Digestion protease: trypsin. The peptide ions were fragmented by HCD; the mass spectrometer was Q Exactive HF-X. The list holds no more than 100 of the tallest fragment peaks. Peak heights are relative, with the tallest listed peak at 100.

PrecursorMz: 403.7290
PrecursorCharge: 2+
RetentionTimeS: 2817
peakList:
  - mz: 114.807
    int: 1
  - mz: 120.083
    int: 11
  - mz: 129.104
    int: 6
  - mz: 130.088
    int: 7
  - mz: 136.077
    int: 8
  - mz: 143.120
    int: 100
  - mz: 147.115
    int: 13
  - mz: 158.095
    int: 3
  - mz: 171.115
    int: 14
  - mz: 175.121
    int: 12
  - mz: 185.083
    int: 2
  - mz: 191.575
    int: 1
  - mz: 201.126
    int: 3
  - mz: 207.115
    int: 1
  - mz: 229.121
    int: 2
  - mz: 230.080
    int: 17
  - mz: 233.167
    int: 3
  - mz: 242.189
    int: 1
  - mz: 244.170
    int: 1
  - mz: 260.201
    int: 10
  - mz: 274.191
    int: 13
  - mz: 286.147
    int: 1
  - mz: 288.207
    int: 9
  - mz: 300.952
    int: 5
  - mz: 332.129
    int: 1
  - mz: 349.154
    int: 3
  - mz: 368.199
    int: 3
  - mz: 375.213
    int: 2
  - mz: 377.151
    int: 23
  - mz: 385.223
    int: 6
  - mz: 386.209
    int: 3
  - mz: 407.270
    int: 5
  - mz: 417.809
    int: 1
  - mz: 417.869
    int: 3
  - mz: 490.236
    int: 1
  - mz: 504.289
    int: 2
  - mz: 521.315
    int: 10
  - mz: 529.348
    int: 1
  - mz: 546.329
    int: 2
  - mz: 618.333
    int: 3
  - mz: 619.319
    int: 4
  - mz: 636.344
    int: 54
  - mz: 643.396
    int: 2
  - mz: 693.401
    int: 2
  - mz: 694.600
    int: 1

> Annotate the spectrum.
147.115 y(1) +K, 260.201 y(2) +L, 407.270 y(3) +F, 521.315 y(4) +N, 636.344 y(5) +D, 171.115 b(2) +GL, 286.147 b(3) +D, 129.104 y(1)-H2O, 130.088 y(1)-NH3, 242.189 y(2)-H2O, 504.289 y(4)-NH3, 618.333 y(5)-H2O, 619.319 y(5)-NH3, 143.120 a(2), 201.126 int LD-CO, 229.121 int LD, 230.080 int DN, 377.151 int DNF, 490.236 int LDNF, 120.083 Imm-F

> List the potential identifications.
GLDNFLK (prob. 99%)

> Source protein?
Septation ring formation regulator EzrA (ezrA, A0ABS7V274, Leuconostoc gelidum), residues 169 to 175; number of other genes with the same peptide: 1.

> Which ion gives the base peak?
m/z: 143.120 | Ion: a(2) | Description: the first 2 residues (GL), charge 1+, minus CO

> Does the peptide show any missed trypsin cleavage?
No.